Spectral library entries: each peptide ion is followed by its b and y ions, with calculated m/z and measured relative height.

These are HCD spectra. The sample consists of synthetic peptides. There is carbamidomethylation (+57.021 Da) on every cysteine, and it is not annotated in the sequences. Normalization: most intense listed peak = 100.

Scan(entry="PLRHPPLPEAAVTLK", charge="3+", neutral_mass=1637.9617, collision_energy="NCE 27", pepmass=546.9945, msms=[(147.113, 10, "y1+"), (252.656, 2, "b4++"), (260.197, 5, "y2+"), (301.182, 14, "b5++"), (349.708, 33, "b6++"), (361.245, 6, "y3+"), (367.245, 7, "b3+"), (406.250, 100, "b7++"), (414.745, 60, "y8++"), (454.777, 4, "b8++"), (460.313, 2, "y4+"), (504.304, 59, "b4+"), (519.298, 8, "b9++"), (519.813, 5, "y10++"), (531.350, 3, "y5+"), (554.817, 5, "b10++"), (568.340, 87, "y11++"), (590.335, 13, "b11++"), (601.357, 3, "b5+"), (602.387, 11, "y6+"), (639.870, 11, "b12++"), (690.393, 12, "b13++"), (714.920, 2, "y13++"), (731.430, 9, "y7+"), (746.935, 6, "b14++"), (771.462, 2, "y14++"), (811.494, 34, "b7+"), (828.483, 85, "y8+"), (941.567, 4, "y9+"), (1038.619, 6, "y10+")])

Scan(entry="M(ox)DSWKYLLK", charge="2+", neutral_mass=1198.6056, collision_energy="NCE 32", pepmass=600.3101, msms=[(147.113, 100, "y1+"), (260.197, 56, "y2+"), (263.070, 56, "b2+"), (350.102, 24, "b3+"), (373.281, 18, "y3+"), (414.173, 2, "b6++"), (425.763, 2, "y6++"), (469.279, 27, "y7++"), (470.715, 4, "b7++"), (526.792, 11, "y8++"), (536.344, 42, "y4+"), (664.276, 7, "b5+"), (664.439, 32, "y5+"), (827.339, 21, "b6+"), (850.519, 29, "y6+"), (937.551, 37, "y7+"), (940.423, 34, "b7+"), (1052.578, 14, "y8+")])

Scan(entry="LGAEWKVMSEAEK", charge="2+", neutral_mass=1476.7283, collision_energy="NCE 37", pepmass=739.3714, msms=[(147.113, 66, "y1+"), (171.113, 83, "b2+"), (242.150, 63, "b3+"), (276.155, 23, "y2+"), (347.193, 41, "y3+"), (371.193, 33, "b4+"), (461.239, 6, "y8++"), (476.235, 19, "y4+"), (554.279, 6, "y9++"), (557.272, 22, "b5+"), (563.267, 47, "y5+"), (654.319, 6, "y11++"), (682.829, 19, "y12++"), (685.367, 5, "b6+"), (694.308, 65, "y6+"), (784.435, 20, "b7+"), (793.376, 100, "y7+"), (915.476, 15, "b8+"), (921.471, 67, "y8+"), (1107.550, 36, "y9+"), (1202.587, 8, "b11+"), (1236.593, 7, "y10+")])

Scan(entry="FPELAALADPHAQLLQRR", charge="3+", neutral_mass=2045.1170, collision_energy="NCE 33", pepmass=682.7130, msms=[(175.119, 11, "y1+"), (245.128, 6, "b2+"), (374.171, 8, "b3+"), (442.775, 2, "y7++"), (487.255, 2, "b4+"), (511.304, 1, "y8++"), (558.292, 1, "b5+"), (559.831, 100, "y9++"), (617.344, 1, "y10++"), (629.329, 1, "b6+"), (652.863, 6, "y11++"), (709.405, 7, "y12++"), (744.923, 15, "y13++"), (780.442, 20, "y14++"), (836.984, 15, "y15++"), (901.505, 13, "y16++"), (950.032, 2, "y17++"), (1118.654, 2, "y9+")])

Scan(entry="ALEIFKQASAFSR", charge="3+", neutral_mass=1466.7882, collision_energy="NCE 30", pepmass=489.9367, msms=[(175.119, 4, "y1+"), (185.128, 62, "b2+"), (205.113, 2, "y3++"), (262.151, 11, "y2+"), (314.171, 23, "b3+"), (409.219, 27, "y3+"), (427.255, 4, "b4+"), (447.743, 34, "y8++"), (480.257, 28, "y4+"), (521.277, 51, "y9++"), (567.289, 43, "y5+"), (574.324, 3, "b5+"), (577.819, 33, "y10++"), (638.326, 55, "y6+"), (642.341, 100, "y11++"), (698.883, 6, "y12++"), (766.384, 73, "y7+"), (830.477, 5, "b7+"), (894.479, 21, "y8+"), (1041.548, 13, "y9+")])

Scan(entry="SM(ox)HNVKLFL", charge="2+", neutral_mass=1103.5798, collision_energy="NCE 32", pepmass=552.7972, msms=[(132.102, 20, "y1+"), (235.075, 20, "b2+"), (279.170, 100, "y2+"), (357.174, 15, "b6++"), (372.134, 15, "b3+"), (392.254, 5, "y3+"), (413.716, 36, "b7++"), (435.763, 72, "y7++"), (486.177, 35, "b4+"), (487.250, 23, "b8++"), (509.281, 7, "y8++"), (520.349, 19, "y4+"), (585.245, 69, "b5+"), (619.418, 13, "y5+"), (713.340, 22, "b6+"), (733.461, 17, "y6+"), (826.424, 26, "b7+"), (870.520, 29, "y7+"), (973.492, 4, "b8+")])

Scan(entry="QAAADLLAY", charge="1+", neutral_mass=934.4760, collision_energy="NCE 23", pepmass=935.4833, msms=[(200.103, 2, "b2+"), (271.140, 2, "b3+"), (342.177, 6, "b4+"), (457.204, 17, "b5+"), (479.286, 2, "y4+"), (570.288, 49, "b6+"), (594.313, 3, "y5+"), (665.350, 16, "y6+"), (683.372, 100, "b7+"), (736.388, 18, "y7+"), (754.409, 91, "b8+")])